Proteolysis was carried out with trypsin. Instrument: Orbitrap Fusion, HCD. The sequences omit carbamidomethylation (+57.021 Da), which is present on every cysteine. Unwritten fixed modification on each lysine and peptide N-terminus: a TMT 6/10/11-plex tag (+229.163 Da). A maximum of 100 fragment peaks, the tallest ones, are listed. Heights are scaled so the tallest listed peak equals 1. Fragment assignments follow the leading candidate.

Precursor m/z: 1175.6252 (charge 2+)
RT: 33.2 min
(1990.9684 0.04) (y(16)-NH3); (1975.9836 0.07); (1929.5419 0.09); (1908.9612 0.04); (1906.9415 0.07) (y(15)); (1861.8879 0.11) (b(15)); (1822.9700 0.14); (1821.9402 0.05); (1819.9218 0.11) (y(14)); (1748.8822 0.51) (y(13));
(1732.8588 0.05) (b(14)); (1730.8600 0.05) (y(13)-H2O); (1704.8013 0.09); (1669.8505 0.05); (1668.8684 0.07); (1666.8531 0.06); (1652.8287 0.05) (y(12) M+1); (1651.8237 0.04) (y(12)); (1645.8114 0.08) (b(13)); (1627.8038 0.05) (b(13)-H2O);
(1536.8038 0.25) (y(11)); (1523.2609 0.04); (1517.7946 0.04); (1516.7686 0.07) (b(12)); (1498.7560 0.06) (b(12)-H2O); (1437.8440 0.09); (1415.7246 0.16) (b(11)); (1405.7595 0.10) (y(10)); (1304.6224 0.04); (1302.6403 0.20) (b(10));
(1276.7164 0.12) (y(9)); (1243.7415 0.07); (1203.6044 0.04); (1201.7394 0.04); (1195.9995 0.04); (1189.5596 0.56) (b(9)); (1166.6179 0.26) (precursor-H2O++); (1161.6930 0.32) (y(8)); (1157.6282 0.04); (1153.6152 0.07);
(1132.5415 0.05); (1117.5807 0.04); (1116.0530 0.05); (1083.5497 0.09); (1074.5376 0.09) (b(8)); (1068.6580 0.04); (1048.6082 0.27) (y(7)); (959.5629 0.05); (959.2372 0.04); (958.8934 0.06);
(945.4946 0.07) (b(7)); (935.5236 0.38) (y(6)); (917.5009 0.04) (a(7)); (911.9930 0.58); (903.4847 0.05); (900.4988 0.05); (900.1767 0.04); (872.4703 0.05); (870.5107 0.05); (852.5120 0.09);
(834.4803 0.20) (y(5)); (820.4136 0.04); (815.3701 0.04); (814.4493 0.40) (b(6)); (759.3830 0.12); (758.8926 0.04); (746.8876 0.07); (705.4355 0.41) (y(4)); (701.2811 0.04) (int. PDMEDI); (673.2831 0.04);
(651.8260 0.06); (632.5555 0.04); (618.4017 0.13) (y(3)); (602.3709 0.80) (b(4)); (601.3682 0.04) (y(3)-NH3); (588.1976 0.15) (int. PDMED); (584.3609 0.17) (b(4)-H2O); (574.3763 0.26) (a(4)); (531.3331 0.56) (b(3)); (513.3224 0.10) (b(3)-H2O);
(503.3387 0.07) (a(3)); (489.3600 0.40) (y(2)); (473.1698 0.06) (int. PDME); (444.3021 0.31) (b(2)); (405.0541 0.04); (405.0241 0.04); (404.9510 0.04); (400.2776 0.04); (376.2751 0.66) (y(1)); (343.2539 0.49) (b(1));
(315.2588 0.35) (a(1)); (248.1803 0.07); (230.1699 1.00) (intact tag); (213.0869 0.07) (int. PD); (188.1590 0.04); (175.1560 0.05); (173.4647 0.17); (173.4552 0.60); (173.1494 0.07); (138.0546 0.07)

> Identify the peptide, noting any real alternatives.
ITSAPDMEDILTESEIK
Confidence in the match: very strong

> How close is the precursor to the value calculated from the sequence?
We calculate m/z 1175.6268, so the error is -1.4 ppm.

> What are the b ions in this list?
b1, b2, b3, b4, b6, b7, b8, b9, b10, b11, b12, b13, b14 and b15.